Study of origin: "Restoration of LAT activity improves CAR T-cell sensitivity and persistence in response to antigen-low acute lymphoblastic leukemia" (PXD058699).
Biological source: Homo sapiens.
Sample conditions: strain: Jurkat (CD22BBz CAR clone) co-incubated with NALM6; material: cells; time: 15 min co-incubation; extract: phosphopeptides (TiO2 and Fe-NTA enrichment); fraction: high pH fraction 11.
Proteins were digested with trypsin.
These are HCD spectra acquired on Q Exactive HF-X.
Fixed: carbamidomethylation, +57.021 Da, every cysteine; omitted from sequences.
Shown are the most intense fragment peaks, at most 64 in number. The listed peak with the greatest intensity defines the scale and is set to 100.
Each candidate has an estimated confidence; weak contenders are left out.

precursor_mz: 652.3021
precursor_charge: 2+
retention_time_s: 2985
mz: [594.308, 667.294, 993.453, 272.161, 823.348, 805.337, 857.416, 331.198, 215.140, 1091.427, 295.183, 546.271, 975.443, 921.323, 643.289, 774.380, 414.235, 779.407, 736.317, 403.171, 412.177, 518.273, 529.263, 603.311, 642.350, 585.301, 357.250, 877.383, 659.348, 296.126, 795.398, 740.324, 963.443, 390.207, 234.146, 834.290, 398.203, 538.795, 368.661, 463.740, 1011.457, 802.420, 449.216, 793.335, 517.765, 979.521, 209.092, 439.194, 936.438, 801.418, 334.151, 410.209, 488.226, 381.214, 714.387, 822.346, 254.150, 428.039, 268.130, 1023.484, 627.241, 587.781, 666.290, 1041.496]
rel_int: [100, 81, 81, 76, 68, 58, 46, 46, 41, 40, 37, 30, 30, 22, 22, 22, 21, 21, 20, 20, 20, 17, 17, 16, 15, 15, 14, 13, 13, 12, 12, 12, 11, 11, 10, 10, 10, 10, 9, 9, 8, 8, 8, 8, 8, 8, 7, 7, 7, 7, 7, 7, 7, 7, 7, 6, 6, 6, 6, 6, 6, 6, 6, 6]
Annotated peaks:
y(2) 234.146
y(3) 331.198
y(5) 627.241
y(6) 740.324
y(7) 877.383
y(7)++ 439.194
y(10)++ 587.781
y(4)-H3PO4 414.235
y(5)-H3PO4 529.263
y(6)-H3PO4 642.350
y(7)-H3PO4 779.407
y(7)-H3PO4++ 390.207
y(9)-H3PO4 979.521
y(10)-H3PO4++ 538.795
b(2)-H2O 209.092
b(3)-H2O 296.126
b(5)-H2O 546.271
b(6)-H2O 659.348
b(7)-H2O 774.380
p-H3PO4++ 603.311
p-H2O++ 643.289
ID: EPSLHLDT(+79.97)PSK
Confidence: almost certain
Calculated monoisotopic mass: 1302.5857 Da; Mass error: +3.0 ppm; Explained intensity: 25%; Bonds covered: 6 of 10; Observed mass: 1302.590 Da; Residues whose order the peaks leave open: P2-L4, D7-T8, S10-K11